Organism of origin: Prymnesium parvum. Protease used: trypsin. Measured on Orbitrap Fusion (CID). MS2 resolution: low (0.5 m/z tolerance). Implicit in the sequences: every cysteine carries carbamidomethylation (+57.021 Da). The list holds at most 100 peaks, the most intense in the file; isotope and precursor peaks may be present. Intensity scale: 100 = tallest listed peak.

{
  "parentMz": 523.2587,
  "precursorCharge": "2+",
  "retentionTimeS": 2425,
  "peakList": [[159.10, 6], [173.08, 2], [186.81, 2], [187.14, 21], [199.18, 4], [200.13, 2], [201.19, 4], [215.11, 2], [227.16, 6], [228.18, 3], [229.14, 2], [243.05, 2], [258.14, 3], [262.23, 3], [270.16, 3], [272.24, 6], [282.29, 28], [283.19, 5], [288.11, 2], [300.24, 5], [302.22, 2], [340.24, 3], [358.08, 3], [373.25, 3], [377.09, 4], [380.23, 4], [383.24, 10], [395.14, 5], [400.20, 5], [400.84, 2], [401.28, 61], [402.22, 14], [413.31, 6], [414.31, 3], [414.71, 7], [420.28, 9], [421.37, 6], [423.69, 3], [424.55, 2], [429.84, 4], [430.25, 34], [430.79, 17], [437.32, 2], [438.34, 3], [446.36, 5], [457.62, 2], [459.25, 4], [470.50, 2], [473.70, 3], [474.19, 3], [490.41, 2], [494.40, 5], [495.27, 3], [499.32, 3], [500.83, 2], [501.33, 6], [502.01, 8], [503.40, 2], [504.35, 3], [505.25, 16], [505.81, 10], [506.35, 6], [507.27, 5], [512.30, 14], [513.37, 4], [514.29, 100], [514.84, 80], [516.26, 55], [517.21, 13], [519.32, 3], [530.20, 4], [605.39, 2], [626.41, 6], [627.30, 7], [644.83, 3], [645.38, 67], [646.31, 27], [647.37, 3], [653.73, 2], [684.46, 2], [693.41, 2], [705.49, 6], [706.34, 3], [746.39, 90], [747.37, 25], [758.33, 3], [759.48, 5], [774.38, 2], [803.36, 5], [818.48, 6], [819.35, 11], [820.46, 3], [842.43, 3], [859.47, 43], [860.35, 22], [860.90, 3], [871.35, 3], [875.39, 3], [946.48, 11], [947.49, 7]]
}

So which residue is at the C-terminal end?
R, arginine.

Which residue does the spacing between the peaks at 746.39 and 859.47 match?
The peaks are 113.08 apart, matching leucine or isoleucine (L/I) with residue mass 113.08.

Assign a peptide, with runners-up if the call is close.
VSLTEDPER [0.99]

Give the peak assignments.
b2 187.14
a3 272.24
b3-H2O 282.29
b3 300.24
b4-H2O or y3-H2O 383.24
y3 or b4 401.28
y7^2+ 430.25
b5-H2O 512.30
b5-H2O isotope 513.37
prec-H2O^2+ 514.29
y4 516.26
y4 isotope 517.21
y5 or b6 645.38
y6 746.39
y6 isotope 747.37
y7-NH3 842.43
y7 859.47
y7 isotope 860.35
y8 946.48
y8 isotope 947.49

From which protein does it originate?
4-hydroxy-3-methylbut-2-en-1-yl diphosphate synthase (ferredoxin), chloroplastic (AB1Y20_000361, A0AB34K8B9), residues 335 to 343.

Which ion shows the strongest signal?
m/z 514.29 = prec-H2O^2+; the whole peptide after loss of water.

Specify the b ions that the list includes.
b2 and b3.

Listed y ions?
y4, y6, y7 and y8.